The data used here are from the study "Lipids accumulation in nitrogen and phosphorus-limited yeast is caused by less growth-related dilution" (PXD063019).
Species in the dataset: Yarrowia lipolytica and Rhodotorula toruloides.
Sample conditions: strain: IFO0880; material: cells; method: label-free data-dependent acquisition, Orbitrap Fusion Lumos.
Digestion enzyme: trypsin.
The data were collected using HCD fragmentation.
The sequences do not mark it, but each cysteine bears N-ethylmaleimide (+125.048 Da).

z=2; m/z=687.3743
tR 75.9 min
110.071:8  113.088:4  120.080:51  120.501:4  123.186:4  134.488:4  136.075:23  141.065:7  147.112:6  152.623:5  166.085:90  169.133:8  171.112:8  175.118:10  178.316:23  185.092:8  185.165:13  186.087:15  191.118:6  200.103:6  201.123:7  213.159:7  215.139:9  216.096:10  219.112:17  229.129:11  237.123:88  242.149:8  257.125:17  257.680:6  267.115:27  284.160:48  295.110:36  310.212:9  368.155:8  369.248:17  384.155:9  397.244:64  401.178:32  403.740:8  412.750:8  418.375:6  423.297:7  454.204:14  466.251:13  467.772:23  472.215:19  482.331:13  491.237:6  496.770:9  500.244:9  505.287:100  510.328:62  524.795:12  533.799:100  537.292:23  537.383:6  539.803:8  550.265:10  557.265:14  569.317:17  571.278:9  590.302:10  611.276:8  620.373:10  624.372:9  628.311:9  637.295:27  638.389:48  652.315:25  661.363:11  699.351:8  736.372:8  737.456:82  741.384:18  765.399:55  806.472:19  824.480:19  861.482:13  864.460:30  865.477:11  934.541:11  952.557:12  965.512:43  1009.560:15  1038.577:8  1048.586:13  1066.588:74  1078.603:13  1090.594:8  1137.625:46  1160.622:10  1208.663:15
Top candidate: SPVIIQVSQGGAAF (98%)
Modified residues: none; Formula: C62H100N16O19; Theoretical neutral mass: 1372.7351 Da; Precursor error: -0.7 ppm; Backbone bonds with an ion: 12 of 13; Precursor neutral mass: 1372.734 Da; Peptide ends: one end was not made by the enzyme; Stretches of unproven order: S1-P2
Annotated peaks: 166.085 y1, 237.123 y2, 737.456 b7, 1066.588 b11, 397.244 b4, 510.328 b5, 120.080 imm F, 638.389 b6, 284.160 b3, 1137.625 b12, 637.295 y7, 806.472 b8-H2O, 824.480 b8, 257.125 int(GGAA), 219.112 y2-H2O, 369.248 a4, 186.087 int(QG), 1208.663 b13, 1009.560 b10, 185.165 int(VI-CO), 1048.586 b11-H2O, 482.331 a5, 952.557 b9, 934.541 b9-H2O, 620.373 b6-H2O, 550.265 y6, 216.096 int(SQ), 310.212 int(PVI), 736.372 y8, 1090.594 y11, 242.149 int(IQ), 185.092 b2, 423.297 int(PVII), 213.159 int(VI), 200.103 int(GAA)